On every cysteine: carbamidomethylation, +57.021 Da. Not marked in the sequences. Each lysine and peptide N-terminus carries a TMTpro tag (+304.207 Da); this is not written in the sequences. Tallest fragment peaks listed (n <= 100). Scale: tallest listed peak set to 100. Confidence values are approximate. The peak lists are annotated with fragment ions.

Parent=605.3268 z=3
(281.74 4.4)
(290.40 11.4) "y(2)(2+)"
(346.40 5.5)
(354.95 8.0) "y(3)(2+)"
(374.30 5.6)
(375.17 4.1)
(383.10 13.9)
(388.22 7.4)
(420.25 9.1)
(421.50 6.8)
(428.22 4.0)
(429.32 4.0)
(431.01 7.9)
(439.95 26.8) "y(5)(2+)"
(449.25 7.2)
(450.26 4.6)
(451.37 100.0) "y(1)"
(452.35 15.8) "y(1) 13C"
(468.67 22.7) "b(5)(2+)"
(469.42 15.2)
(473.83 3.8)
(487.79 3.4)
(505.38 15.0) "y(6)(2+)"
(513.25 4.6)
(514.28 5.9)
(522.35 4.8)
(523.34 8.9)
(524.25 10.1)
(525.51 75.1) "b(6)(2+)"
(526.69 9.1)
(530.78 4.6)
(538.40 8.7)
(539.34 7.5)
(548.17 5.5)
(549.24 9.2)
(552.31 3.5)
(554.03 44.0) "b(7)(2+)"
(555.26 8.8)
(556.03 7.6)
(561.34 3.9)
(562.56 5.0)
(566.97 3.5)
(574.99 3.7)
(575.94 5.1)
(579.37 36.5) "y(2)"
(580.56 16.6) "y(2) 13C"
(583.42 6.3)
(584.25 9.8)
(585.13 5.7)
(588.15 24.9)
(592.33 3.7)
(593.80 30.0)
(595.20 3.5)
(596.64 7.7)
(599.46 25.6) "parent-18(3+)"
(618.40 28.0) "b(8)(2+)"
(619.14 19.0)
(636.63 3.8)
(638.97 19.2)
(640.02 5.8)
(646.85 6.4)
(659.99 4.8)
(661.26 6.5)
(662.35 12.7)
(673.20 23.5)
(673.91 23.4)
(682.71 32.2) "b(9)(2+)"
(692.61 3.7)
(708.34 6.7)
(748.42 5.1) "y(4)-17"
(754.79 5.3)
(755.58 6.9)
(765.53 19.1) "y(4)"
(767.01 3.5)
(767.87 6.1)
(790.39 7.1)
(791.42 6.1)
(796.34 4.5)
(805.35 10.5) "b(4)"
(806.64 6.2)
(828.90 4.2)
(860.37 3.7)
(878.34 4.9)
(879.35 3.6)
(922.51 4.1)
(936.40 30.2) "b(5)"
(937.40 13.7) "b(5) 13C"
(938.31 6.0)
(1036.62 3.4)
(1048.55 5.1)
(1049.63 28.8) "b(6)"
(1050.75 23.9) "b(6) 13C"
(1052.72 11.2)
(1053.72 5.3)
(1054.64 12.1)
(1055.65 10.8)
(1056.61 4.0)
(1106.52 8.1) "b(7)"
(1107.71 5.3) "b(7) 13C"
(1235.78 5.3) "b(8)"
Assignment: SSYYMIGEQK - 99%
Chemical formula: C69[13C]14H130N14[15N]4O24S | Monoisotopic mass: 1812.9577 Da | Error: +0.5 ppm | Matched intensity: 51% | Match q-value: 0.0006 | Taxon: Mus musculus | Measured neutral mass: 1812.959 Da

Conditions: Sample species: Mus musculus. Experimental condition: material: liver; mixed channels: liver from 8 mouse strains (129S1/SvImJ, A/J, C57BL/6J, CAST/EiJ, NOD/ShiLtJ, NZO/HlLtJ, PWK/PhJ, WSB/EiJ). For digestion, trypsin was used. Run on Orbitrap Eclipse, fragmented with CID. The fragment scans are low resolution (about ±0.5 m/z).